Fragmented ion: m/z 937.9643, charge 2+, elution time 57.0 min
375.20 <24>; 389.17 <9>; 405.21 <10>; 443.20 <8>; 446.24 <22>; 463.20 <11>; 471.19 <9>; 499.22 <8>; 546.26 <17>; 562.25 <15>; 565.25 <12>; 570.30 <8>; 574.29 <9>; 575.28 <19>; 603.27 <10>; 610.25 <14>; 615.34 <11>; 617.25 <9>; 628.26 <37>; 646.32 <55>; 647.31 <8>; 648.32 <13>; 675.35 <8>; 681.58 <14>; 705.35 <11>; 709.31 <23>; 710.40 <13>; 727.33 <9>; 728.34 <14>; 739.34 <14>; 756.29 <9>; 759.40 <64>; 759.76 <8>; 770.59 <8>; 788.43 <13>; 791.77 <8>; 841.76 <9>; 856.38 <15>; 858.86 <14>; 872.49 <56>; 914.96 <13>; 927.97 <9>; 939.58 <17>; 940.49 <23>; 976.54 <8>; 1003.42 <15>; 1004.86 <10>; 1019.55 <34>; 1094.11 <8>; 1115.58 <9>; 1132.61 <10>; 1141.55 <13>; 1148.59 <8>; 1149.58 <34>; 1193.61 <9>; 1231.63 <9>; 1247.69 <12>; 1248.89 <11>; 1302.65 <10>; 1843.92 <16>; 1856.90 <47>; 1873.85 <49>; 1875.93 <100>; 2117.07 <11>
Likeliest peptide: FTYSEVEFLLAEAAER (0.99)
Elemental formula: C86H127N19O28
Monoisotopic mass: 1873.9098 Da
Mass error: +2.3 ppm
Intensity explained: 35%
Bonds covered: 10 of 15
From protein: RagB/SusD domain protein (Fjoh_0404, A5FMX2)
Taxon: Flavobacterium johnsoniae
Measured neutral mass: 1873.914 Da
Residues whose order the peaks leave open: F1-S4, A14-R16
Annotated peaks: {"375.20": "y3", "446.24": "y4", "575.28": "y5", "646.32": "y6", "759.40": "y7", "872.49": "y8", "1019.55": "y9", "1148.59": "y10", "499.22": "b4", "628.26": "b5", "727.33": "b6", "856.38": "b7", "615.34": "y11-H2O 2+", "610.25": "b5-H2O", "709.31": "b6-H2O"}

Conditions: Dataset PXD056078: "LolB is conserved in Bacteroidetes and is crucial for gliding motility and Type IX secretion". Species of origin: Flavobacterium johnsoniae. The digestion used trypsin. Instrument = timsTOF Pro.